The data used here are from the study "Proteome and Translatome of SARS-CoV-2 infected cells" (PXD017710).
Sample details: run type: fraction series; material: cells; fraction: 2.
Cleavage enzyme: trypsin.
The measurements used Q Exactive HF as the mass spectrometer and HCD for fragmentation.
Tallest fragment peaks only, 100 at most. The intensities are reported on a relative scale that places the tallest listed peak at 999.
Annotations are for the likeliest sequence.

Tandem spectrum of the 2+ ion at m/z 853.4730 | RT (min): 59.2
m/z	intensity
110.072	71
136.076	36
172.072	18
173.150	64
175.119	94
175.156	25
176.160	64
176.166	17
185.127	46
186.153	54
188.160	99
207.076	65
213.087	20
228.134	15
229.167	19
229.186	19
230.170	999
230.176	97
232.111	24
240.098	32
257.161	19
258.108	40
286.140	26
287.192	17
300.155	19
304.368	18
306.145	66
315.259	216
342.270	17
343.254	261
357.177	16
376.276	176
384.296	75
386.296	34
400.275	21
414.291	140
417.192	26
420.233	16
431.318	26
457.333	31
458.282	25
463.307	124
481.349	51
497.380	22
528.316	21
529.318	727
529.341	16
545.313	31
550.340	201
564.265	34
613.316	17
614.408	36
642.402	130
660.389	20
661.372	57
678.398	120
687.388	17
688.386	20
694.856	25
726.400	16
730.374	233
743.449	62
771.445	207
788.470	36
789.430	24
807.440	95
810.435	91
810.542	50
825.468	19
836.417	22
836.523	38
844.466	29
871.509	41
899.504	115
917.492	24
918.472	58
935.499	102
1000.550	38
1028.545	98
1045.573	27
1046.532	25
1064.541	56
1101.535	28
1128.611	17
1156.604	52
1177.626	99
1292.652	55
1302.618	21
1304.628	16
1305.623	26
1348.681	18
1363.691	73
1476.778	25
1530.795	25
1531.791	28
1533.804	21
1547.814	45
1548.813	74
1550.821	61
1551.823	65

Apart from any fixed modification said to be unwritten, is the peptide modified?
Yes, specifically a TMT 6/10/11-plex tag on the N-terminus and a TMT 6/10/11-plex tag on K11.

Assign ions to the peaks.
376.276 y1 +K(tmt), 463.307 y2 +S, 550.340 y3 +S, 678.398 y4 +Q, 807.440 y5 +E, 935.499 y6 +Q, 1064.541 y7 +E, 1177.626 y8 +L, 1292.652 y9 +D, 1363.691 y10 +A, 343.254 b1 +(tmt)-L, 414.291 b2 +A, 529.318 b3 +D, 642.402 b4 +L, 771.445 b5 +E, 899.504 b6 +Q, 1028.545 b7 +E, 1156.604 b8 +Q, 660.389 y4-H2O, 661.372 y4-NH3, 789.430 y5-H2O, 917.492 y6-H2O, 918.472 y6-NH3, 1046.532 y7-H2O, 315.259 a1, 386.296 a2, 614.408 a4, 743.449 a5, 871.509 a6, 1000.550 a7, 1128.611 a8, 844.466 precursor-H2O²⁺, 240.098 int(EQ-H2O), 258.108 int(EQ), 300.155 int(ADL), 230.170 intact tag

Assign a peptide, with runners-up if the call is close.
(tmt)-LADLEQEQSSK(tmt) (firm)